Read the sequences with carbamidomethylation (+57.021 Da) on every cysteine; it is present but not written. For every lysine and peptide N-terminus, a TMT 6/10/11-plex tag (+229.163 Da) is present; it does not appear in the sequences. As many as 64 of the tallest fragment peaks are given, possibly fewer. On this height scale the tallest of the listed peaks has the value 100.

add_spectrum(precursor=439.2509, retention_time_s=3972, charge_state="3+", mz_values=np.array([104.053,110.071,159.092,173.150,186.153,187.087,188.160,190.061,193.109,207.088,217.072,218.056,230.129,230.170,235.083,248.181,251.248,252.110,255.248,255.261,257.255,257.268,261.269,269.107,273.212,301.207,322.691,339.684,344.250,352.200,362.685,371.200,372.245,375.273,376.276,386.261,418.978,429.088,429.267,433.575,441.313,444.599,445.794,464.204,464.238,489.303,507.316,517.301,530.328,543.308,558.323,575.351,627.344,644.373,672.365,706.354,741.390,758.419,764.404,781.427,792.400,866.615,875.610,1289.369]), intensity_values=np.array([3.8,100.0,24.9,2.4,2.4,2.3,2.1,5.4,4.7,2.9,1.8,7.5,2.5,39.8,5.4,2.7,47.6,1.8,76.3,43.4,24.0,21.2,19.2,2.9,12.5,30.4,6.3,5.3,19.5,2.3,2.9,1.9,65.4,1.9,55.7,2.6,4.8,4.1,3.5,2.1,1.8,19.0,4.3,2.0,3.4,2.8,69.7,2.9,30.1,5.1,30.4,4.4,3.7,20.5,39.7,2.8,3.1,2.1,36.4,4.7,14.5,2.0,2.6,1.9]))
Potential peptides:
* AAWNHMK, 0.99
Calculated monoisotopic mass: 1314.7273 Da | Matched intensity: 60% | Backbone bonds with an ion: 6 of 6 | Protein match: Peroxisomal multifunctional enzyme type 2 (A0A3Q2GPE7) | Taxon: Cyprinodon variegatus | Precursor neutral mass: 1314.731 Da | Stretches of unproven order: none
Assignments: imm H 110.071, y2 507.316, b2 372.245, y1 376.276, whole tag 230.170, b4 672.365, b1 301.207, b3 558.323, a3 530.328, imm W 159.092, y3 644.373, a2 344.250, b5-NH3 792.400, a1 273.212, y3++ 322.691, imm M 104.053, y3-NH3 627.344, y5-NH3++ 464.238, y4-NH3 741.390, int(HM) 269.107, y2-H2O 489.303, y4 758.419, prec-NH3+++ 433.575, y4-NH3++ 371.200, int(NH) 252.110

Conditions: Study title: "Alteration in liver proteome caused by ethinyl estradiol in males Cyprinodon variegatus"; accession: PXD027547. Sample organism: Cyprinodon variegatus. Sample details: run type: fraction series; material: liver; sex: male; TMT mix: 5 ethinyl estradiol 100 ng/L pools and 5 solvent control (DMSO) pools; time: 7 days exposure. Proteins were subjected to digestion with trypsin. Recorded on LTQ Orbitrap Elite.